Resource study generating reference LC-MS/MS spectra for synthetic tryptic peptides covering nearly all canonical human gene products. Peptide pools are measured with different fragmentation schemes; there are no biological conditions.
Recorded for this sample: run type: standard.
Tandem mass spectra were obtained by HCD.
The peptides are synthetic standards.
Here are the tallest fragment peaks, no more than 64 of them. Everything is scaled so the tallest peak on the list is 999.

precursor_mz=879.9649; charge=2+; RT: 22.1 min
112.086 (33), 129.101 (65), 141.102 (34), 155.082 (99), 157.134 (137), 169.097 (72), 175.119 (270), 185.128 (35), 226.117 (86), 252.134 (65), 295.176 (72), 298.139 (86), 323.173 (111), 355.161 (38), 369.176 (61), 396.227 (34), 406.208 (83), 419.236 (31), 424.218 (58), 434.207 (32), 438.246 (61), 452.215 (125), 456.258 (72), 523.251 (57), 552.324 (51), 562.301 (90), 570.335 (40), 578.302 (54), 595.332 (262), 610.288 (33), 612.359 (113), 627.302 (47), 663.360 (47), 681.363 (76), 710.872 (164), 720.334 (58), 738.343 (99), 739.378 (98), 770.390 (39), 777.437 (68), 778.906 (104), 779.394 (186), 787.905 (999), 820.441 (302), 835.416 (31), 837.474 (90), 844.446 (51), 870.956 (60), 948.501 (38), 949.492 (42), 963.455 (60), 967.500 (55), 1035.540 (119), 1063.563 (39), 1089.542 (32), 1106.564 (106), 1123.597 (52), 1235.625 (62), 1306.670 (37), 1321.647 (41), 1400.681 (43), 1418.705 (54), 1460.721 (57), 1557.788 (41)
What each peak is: 175.12 is y1 +R, 612.36 is y5, 837.47 is y7 +PQ, 1123.60 is y10 +ASQ, 562.30 is y10 2+, 710.87 is y13 2+ +PAE, 739.38 is y14 2+ +G, 787.91 is y15 2+ +P, 844.45 is y16 2+ +L, 185.13 is b2 +AL, 595.33 is y5-NH3, 820.44 is y7-NH3, 948.50 is y8-NH3, 1035.54 is y9-NH3, 1106.56 is y10-NH3, 1460.72 is y14-NH3, 1557.79 is y15-NH3, 778.91 is y15-H2O 2+, 779.39 is y15-NH3 2+, 157.13 is a2, 870.96 is prec-H2O 2+, 141.10 is internal PA-CO, 155.08 is internal PG, 169.10 is internal PA, 226.12 is internal QP, 252.13 is internal PGP, 298.14 is internal PAE, 323.17 is internal PQP, 355.16 is internal GPAE, 369.18 is internal PAEA, 438.25 is internal PPSR, 452.22 is internal PGPAE, 523.25 is internal PGPAEA, 663.36 is internal PQPPSR, 112.09 is imm. R-NH3
Possible identities:
1. ALPGPAEASQPQPPSRR	very strong, 99%
Modified residues: none; Molecular formula: C75H123N25O24; Explained intensity: 74%; Bond coverage: 8 of 16; Residues whose order the peaks leave open: P5-E7, A8-Q10, P11-Q12, P13-R16